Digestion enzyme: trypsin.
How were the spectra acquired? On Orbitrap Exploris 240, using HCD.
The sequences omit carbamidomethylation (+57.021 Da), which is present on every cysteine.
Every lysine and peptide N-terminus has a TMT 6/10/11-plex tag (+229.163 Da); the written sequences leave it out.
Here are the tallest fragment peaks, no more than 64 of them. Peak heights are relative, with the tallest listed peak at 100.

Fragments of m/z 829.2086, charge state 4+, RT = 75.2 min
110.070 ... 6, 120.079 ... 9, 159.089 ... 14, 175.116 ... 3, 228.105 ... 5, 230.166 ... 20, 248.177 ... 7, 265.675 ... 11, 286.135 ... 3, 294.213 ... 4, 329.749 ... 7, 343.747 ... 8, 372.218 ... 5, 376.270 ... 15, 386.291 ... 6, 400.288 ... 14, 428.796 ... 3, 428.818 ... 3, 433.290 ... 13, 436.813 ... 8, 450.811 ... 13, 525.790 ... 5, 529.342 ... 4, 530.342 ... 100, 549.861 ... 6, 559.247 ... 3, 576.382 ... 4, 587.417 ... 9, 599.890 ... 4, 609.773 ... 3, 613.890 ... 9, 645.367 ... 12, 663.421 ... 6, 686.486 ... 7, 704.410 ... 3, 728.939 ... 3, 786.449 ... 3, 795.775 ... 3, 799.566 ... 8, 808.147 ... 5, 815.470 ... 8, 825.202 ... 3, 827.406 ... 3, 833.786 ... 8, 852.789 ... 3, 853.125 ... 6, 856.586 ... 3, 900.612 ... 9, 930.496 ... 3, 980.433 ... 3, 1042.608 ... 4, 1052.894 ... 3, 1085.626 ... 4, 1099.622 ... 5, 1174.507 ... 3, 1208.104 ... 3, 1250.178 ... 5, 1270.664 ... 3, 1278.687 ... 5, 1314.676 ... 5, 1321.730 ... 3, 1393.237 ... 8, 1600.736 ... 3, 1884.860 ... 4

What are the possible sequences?
KVLTPTQVMNRPSSISWDGLDPGK, 0.99

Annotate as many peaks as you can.
immonium W 159.09, tag ion 230.17, y3^2+ 265.68, int(DGL) 286.14, b1^2+ 294.21, b2^2+ 343.75, y1 376.27, b3^2+ 400.29, y2 433.29, b4^2+ 450.81, y3 530.34, b6^2+ 549.86, b1 587.42, b7^2+ 613.89, y4 645.37, b8^2+ 663.42, b2 686.49, b15^3+ 704.41, b9^2+ 728.94, b3 799.57, y6 815.47, b18^3+ 833.79, b19^3+ 852.79, b19^3+ isotope 853.13, b4 900.61, y7 930.50, b16^2+ 1099.62, b18^2+ 1250.18, b19^2+ 1278.69, y22^2+ 1314.68

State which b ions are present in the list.
b1, b2, b3, b4, b6, b7, b8, b9, b15, b16, b18 and b19.

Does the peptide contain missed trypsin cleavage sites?
Yes; the enzyme missed 1, after K1.

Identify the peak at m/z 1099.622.
At m/z 1099.622 the ion is b16^2+, which denotes the first 16 residues (KVLTPTQVMNRPSSIS), charge 2+.